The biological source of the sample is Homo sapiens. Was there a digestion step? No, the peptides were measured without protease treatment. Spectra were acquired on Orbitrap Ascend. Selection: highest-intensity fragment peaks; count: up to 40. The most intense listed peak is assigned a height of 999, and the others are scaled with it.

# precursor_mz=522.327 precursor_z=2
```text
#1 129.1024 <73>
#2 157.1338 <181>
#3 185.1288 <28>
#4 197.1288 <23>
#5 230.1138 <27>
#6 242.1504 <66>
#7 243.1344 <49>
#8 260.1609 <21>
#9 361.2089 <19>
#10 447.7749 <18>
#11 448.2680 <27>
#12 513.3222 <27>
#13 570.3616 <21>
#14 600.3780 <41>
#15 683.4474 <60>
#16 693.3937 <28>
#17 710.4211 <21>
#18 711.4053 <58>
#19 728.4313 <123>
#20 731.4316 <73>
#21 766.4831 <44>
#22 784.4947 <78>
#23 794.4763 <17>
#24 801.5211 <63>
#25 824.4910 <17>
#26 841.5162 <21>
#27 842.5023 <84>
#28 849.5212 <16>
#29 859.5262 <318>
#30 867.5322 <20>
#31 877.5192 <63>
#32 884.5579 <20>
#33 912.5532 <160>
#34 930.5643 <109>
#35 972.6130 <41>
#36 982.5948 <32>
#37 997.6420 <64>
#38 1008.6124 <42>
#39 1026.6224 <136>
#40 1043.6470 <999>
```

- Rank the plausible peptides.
  1) AIKKELTQI	99%

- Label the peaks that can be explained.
  - 260.1609: y2
- 361.2089: y3
- 731.4316: y6
- 859.5262: y7
- 972.6130: y8
- 185.1288: b2
- 570.3616: b5
- 683.4474: b6
- 784.4947: b7
- 912.5532: b8
- 242.1504: y2-H2O
- 243.1344: y2-NH3
- 841.5162: y7-H2O
- 842.5023: y7-NH3
- 766.4831: b7-H2O
- 447.7749: b8-H2O 2+
- 448.2680: b8-NH3 2+
- 157.1338: a2
- 884.5579: a8
- 513.3222: precursor-H2O 2+
- 1043.6470: precursor